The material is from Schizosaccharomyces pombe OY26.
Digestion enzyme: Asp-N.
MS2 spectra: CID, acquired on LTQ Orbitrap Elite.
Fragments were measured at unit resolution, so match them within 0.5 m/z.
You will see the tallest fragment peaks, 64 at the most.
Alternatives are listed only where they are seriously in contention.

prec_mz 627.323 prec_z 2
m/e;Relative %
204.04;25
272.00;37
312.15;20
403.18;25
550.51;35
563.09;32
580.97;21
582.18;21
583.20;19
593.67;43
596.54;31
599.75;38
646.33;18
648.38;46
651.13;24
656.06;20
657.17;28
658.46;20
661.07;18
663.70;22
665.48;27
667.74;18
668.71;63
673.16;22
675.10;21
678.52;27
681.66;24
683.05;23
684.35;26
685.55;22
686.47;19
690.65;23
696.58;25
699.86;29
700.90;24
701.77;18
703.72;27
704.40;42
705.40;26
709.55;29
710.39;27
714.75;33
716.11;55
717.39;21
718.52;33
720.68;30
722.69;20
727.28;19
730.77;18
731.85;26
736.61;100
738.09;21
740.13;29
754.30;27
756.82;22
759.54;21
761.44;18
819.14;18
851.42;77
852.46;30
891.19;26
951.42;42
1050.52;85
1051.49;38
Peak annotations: 204.04 y2+ | 704.40 y6+ | 851.42 y7+ | 563.09 y9++ | 403.18 b3+ | 951.42 b7+ | 1050.52 b8+ | 272.00 b2-H2O+ | 852.46 y7+ M+1 | 1051.49 b8+ M+1
Proposed sequence: [+42.0106]-SC[+57.0215]IFC[+57.0215]KIVKG - 0.99
Formula: C55H92N14O15S2
Theoretical neutral mass: 1252.6308 Da
Backbone bonds with an ion: 5 of 9
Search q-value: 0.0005
Measured neutral mass: 1252.631 Da